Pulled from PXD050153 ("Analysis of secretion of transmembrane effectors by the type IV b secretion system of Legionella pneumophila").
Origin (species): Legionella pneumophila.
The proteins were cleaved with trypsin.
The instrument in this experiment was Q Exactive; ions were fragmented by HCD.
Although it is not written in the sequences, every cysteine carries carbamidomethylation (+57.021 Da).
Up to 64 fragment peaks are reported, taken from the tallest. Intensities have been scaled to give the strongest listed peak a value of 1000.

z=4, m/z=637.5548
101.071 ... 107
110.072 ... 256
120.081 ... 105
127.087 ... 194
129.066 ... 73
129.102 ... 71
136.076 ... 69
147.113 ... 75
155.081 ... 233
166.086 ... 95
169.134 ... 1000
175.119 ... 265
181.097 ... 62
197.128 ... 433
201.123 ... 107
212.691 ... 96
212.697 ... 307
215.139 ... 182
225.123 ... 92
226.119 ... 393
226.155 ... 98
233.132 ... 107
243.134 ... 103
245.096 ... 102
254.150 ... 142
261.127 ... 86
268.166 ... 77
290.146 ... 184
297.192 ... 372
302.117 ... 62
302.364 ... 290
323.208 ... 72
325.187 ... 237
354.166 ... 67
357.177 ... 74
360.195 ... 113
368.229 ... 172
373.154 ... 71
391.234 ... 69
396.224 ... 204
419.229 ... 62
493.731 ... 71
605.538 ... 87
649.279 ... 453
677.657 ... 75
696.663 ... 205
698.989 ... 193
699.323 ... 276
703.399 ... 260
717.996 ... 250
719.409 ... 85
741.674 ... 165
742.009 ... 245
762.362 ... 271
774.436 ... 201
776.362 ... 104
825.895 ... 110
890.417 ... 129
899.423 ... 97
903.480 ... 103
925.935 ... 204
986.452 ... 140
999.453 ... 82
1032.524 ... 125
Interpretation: AGPVAGPM(ox)AEVNHNSLSHLTEEDR, 0.99
Modifications: oxidation on M8 | Elemental formula: C105H167N33O39S | Error: +3.2 ppm | Share of listed intensity explained: 50% | Backbone bonds with an ion: 16 of 23 | Order not fixed by the main ion series: A1-G2, N12-L16, T20-E22
Peaks accounted for:
a2: 101.071
immonium H: 110.072
b2: 129.066
y1: 175.119
b3: 226.119
int GPV: 254.150
int PVA: 268.166
y2: 290.146
a4: 297.192
int GPM(ox): 302.117
b4: 325.187
a5: 368.229
int AGPM(ox): 373.154
b5: 396.224
y8^2: 493.731
y22^4: 605.538
y5: 649.279
y18^3: 698.989
y18^3 M+1: 699.323
y19^3: 717.996
y20^3: 741.674
y20^3 M+1: 742.009
y6: 762.362
y13^2: 776.362
y14^2: 825.895
y15^2: 890.417
y7: 899.423
y16^2: 925.935
y8: 986.452
y17^2: 999.453